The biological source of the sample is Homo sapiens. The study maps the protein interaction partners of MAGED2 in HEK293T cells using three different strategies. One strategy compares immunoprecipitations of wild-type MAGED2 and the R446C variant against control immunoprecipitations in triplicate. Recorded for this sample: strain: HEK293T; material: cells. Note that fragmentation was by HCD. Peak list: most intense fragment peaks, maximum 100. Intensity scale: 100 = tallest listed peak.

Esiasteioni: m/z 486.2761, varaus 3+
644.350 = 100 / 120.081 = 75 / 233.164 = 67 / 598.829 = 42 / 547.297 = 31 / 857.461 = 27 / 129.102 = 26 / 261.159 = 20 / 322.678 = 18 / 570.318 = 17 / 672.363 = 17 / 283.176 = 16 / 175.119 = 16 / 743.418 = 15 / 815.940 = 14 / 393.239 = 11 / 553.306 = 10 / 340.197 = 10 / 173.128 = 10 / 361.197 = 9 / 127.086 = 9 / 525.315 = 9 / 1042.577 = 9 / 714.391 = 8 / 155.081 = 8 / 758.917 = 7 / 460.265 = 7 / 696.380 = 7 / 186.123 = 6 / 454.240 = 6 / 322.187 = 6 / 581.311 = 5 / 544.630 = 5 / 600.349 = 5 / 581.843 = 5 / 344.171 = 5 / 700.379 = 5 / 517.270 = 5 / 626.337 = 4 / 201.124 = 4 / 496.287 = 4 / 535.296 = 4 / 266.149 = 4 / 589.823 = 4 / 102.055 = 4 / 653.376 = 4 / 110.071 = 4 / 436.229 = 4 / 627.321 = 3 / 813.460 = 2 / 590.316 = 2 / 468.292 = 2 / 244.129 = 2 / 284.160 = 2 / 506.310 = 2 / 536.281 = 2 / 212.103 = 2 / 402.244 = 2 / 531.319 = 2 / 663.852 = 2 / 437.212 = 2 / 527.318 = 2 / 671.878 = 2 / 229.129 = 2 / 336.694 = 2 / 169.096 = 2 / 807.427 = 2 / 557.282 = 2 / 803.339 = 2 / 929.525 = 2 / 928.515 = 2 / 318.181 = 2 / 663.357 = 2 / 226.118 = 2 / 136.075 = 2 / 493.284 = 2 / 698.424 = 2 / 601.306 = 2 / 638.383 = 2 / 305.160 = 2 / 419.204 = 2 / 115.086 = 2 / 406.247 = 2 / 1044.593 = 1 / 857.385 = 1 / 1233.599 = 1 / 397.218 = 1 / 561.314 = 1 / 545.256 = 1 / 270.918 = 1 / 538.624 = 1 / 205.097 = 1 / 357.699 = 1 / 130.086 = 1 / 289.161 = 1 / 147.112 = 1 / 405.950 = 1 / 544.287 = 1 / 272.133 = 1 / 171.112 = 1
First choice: LFGPGKNVPSVWR, probability 0.99
Mods: none
Cleavages seen: 12 of 12
Observed mass: 1455.806 Da
Peak identities: 120.081 (immonium F) | 127.086 (int GP-CO) | 155.081 (int GP) | 175.119 (y(1)) | 186.123 (int GK) | 205.097 (int FG) | 212.103 (int GPG) | 233.164 (a(2)) | 261.159 (b(2)) | 266.149 (int VPS-H2O) | 283.176 (int PGK) | 284.160 (int VPS) | 318.181 (b(3)) | 322.678 (y(5)++) | 340.197 (int GPGK) | 344.171 (y(2)-NH3) | 357.699 (b(7)++) | 361.197 (y(2)) | 397.218 (b(4)-H2O) | 454.240 (b(5)-H2O) | 460.265 (y(3)) | 493.284 (y(8)++) | 496.287 (int PGKNV) | 547.297 (y(4)) | 561.314 (y(10)-H2O++) | 570.318 (y(10)++) | 589.823 (y(11)-H2O++) | 590.316 (y(11)-NH3++) | 598.829 (y(11)++) | 600.349 (b(6)) | 626.337 (y(5)-H2O) | 627.321 (y(5)-NH3) | 644.350 (y(5)) | 663.357 (y(12)-H2O++) | 663.852 (y(12)-NH3++) | 672.363 (y(12)++) | 696.380 (b(7)-H2O) | 714.391 (b(7)) | 743.418 (y(6)) | 813.460 (b(8)) | 857.461 (y(7)) | 1042.577 (y(9))